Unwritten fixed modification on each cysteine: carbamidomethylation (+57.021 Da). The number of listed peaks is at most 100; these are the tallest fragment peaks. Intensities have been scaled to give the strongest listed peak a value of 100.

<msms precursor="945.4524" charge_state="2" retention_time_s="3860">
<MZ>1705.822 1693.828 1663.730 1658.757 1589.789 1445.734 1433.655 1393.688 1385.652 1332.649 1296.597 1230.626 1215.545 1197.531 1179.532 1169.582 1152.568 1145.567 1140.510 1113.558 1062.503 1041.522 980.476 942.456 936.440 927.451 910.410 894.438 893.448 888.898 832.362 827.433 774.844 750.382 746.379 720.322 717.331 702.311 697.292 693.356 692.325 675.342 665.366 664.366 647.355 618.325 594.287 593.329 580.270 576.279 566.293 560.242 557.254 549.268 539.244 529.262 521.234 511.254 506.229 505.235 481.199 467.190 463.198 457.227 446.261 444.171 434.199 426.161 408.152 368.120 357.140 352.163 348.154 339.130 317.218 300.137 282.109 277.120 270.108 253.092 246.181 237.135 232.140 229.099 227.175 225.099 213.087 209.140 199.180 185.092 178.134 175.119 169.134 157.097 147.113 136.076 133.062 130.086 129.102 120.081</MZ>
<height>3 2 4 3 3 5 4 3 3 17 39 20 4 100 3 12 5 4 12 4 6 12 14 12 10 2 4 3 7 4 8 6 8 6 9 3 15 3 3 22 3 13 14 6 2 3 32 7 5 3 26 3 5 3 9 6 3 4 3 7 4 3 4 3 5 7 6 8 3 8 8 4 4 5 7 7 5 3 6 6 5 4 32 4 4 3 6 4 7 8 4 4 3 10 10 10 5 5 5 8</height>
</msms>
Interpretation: LLDDHVGCSFAGLASDGR - moderate; or LIDDHVGCSFAGLASDGR - very weak
Mass alone cannot separate the I and L versions.
Precursor neutral mass: 1888.890 Da
Fragment annotation, taking the likeliest candidate: 1197.531 y12, 1296.597 y13, 232.140 y2, 594.287 b5, 566.293 a5, 693.356 b6, 717.331 y14²⁺, 665.366 a6, 980.476 y10, 675.342 y7, 1140.510 y11, 157.097 VG internal, 936.440 prec-H2O²⁺, 746.379 y8, 832.362 y16²⁺, 120.081 F immonium, 368.120 DDH internal, 774.844 y15²⁺, 199.180 a2, 893.448 y9, 505.235 y5, 434.199 y4, 750.382 b7, 253.092 DH internal, 129.102 VG-CO internal, 1433.655 y14, 1663.730 y16, 888.898 y17²⁺, 1215.545 b11, 910.410 b8, 175.119 y1, 237.135 HV internal, 352.163 DHV internal, 209.140 HV-CO internal, 227.175 b2, 1658.757 b16, 618.325 y6, 1385.652 b13, 467.190 DDHV internal, 1179.532 y12-H2O, 225.099 DH-CO internal, 457.227 b4, 576.279 b5-H2O

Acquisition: Conditions of this sample: organism: Metallosphaera javensis; material: whole cells; treatment: none (host monoculture). The peptides come from proteins digested with trypsin. Run on Orbitrap Exploris 480, fragmented with HCD.